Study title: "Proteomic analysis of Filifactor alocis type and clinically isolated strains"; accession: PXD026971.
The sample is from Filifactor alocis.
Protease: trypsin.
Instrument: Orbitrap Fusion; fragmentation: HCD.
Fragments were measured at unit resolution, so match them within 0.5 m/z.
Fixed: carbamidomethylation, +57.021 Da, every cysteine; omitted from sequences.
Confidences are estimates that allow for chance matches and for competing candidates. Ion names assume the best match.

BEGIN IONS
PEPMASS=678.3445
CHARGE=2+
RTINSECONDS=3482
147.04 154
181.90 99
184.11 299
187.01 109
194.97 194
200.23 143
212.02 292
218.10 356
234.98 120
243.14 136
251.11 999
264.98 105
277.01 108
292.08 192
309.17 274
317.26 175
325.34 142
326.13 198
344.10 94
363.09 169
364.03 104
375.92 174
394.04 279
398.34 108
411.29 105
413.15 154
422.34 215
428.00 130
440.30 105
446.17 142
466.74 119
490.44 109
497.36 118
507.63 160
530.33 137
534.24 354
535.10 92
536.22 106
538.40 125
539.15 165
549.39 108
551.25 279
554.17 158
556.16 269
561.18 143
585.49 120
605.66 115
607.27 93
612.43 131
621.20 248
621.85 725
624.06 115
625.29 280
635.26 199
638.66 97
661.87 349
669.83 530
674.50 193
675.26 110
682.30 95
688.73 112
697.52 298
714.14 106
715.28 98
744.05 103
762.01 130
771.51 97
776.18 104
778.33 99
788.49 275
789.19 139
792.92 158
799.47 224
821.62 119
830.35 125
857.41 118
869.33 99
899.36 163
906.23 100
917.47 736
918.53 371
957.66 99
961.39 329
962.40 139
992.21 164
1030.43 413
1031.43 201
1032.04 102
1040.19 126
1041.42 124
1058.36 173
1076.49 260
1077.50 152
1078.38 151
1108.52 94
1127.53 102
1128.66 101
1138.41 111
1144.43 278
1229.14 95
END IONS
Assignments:
* 147.04 = y1+
* 218.10 = y2+
* 317.26 = y3+
* 446.17 = y4+
* 561.18 = y5+
* 674.50 = y6+
* 788.49 = y7+
* 917.47 = y8+
* 1030.43 = y9+
* 1144.43 = y10+
* 212.02 = b2+
* 326.13 = b3+
* 682.30 = b6+
* 1138.41 = b10+
* 194.97 = b2-NH3+
* 309.17 = b3-NH3+
* 551.25 = b5-NH3+
* 778.33 = b7-NH3+
* 184.11 = a2+
* 918.53 = y8+ 13C
* 1031.43 = y9+ 13C
Proposed sequence: NPNLENLDEVAK - 99%
Calculated mass: 1354.6729 Da | Share of listed intensity explained: 28% | Bond coverage: 10 of 11 | Source protein: Arginine--tRNA ligase (argS, D6GS34) | Residues: 402-413 | Precursor neutral mass: 1354.674 Da